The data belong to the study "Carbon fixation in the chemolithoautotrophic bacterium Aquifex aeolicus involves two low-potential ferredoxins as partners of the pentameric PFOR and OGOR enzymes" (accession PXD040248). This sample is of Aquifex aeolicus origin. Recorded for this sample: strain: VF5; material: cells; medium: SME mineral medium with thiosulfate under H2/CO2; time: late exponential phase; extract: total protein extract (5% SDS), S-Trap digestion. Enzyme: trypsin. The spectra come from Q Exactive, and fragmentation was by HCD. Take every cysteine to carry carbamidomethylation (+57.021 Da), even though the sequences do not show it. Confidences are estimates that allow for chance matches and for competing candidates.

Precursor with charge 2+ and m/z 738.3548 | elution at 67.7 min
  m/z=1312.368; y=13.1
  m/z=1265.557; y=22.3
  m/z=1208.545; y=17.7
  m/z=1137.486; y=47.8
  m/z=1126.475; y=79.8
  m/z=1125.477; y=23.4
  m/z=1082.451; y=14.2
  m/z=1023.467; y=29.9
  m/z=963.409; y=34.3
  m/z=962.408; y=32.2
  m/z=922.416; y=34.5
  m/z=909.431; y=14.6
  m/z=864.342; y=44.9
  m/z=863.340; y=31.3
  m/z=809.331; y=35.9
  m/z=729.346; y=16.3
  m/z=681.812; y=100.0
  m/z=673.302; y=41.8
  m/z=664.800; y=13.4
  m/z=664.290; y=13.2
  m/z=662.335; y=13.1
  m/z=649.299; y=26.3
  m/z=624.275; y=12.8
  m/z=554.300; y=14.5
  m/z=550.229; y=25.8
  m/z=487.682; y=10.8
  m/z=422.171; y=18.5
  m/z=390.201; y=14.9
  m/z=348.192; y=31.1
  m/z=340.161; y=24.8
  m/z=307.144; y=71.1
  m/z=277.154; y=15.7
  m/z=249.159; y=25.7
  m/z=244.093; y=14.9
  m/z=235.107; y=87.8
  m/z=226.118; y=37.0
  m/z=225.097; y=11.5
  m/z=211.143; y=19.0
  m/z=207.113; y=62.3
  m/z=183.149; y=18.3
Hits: {"LPQNTLCVQDCK": "99%"}
Modifications: only the fixed ones
Theoretical neutral mass: 1474.6908 Da
Error: +2.9 ppm
Bond coverage: 10 of 11
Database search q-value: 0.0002
Source protein: Uncharacterized protein aq_678 (aq_678, O66906)
Position in protein: 25-36
Species: Aquifex aeolicus
Neutral mass: 1474.695 Da
Order not shown by the fragments: C11-K12
Fragment annotation: 183.149 [a2], 211.143 [b2], 226.118 [int(PQ)], 244.093 [int(QD)], 307.144 [y2], 340.161 [int(PQN)], 422.171 [y3], 550.229 [y4], 554.300 [b5], 624.275 [y10-H2O^2], 649.299 [y5], 673.302 [y11-NH3^2], 681.812 [y11^2], 729.346 [p-H2O^2], 809.331 [y6], 922.416 [y7], 1023.467 [y8], 1137.486 [y9], 1265.557 [y10]